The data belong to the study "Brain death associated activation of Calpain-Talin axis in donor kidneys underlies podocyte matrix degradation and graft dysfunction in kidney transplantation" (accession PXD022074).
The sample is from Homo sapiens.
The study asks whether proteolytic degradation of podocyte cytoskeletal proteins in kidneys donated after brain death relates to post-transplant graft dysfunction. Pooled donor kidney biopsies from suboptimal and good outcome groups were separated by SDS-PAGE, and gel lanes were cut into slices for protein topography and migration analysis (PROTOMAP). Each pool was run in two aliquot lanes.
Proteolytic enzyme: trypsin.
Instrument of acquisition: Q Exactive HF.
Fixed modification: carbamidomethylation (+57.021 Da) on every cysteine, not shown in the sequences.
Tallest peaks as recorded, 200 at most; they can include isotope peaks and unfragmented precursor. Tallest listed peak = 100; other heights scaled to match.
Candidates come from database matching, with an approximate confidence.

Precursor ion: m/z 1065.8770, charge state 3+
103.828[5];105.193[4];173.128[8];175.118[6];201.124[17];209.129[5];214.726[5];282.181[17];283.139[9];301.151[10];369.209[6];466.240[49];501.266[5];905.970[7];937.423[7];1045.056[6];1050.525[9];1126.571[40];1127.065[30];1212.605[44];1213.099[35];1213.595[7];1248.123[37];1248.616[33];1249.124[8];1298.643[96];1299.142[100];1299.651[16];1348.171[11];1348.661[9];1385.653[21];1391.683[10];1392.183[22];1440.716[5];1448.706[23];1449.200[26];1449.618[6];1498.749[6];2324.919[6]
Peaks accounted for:
- y1+ +R, 175.118
- y4+ +SGF, 466.240
- y8+, 937.423
- y9+ +I, 1050.525
- y11+ +TF, 1298.643
- y12+ +S, 1385.653
- y13+ +I, 1498.749
- y18++, 1045.056
- y19++ +Y, 1126.571
- y21++ +GD, 1212.605
- y22++ +A, 1248.123
- y24++ +VT, 1348.171
- y25++ +S, 1391.683
- y26++ +N, 1448.706
- b2+ +LS, 201.124
- b5+ +VNS, 501.266
- b17++, 905.970
- b3-H2O+, 282.181
- a2+, 173.128
- int(SVN-H2O), 283.139
- int(SVN), 301.151
- y19++ iso1, 1127.065
- y21++ iso1, 1213.099
- y21++ iso2, 1213.595
- y22++ iso1, 1248.616
- y22++ iso2, 1249.124
- y11+ iso1, 1299.651
- y25++ iso1, 1392.183
- y26++ iso1, 1449.200
Assignment: LSVNSVTAGDYSRPLHISTFINELDSGFR
How sure: secure
Modifications: none
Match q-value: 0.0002
Protein's organism: Homo sapiens
Neutral mass: 3194.609 Da
Residues whose order the peaks leave open: L1-S2, V6-T7, G9-D10, S12-H16, T19-F20, N22-D25, S26-F28